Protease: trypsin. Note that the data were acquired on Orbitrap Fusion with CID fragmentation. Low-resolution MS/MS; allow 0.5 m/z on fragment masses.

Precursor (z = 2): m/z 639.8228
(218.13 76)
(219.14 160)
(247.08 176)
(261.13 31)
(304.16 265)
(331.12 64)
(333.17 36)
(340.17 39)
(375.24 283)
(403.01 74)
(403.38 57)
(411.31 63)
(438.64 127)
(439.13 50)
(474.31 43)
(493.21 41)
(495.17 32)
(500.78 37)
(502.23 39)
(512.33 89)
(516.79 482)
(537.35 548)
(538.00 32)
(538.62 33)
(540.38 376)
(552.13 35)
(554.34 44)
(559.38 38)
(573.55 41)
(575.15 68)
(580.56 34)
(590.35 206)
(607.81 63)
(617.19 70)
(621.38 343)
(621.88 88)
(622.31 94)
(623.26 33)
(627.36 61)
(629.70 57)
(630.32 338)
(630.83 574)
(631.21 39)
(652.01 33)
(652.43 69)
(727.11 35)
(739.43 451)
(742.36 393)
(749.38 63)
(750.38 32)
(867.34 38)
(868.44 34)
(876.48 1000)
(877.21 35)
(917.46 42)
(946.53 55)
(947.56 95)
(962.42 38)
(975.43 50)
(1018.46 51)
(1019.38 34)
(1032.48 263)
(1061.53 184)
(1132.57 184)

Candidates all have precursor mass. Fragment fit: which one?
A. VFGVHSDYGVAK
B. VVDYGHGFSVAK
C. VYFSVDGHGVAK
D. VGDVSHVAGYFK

A: VFGVHSDYGVAK. How many b and y ions match? 19 for A, 7 for B, 5 for C and 4 for D.

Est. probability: 0.99
Interpreted peaks: 218.13 is y2 | 537.35 is y5 | 652.43 is y6 | 739.43 is y7 | 876.48 is y8 | 438.64 is y8++ | 975.43 is y9 | 1032.48 is y10 | 516.79 is y10++ | 590.35 is y11++ | 247.08 is b2 | 304.16 is b3 | 403.38 is b4 | 540.38 is b5 | 627.36 is b6 | 742.36 is b7 | 962.42 is b9 | 1061.53 is b10 | 1132.57 is b11 | 219.14 is a2 | 375.24 is a4 | 512.33 is a5 | 630.83 is precursor-H2O++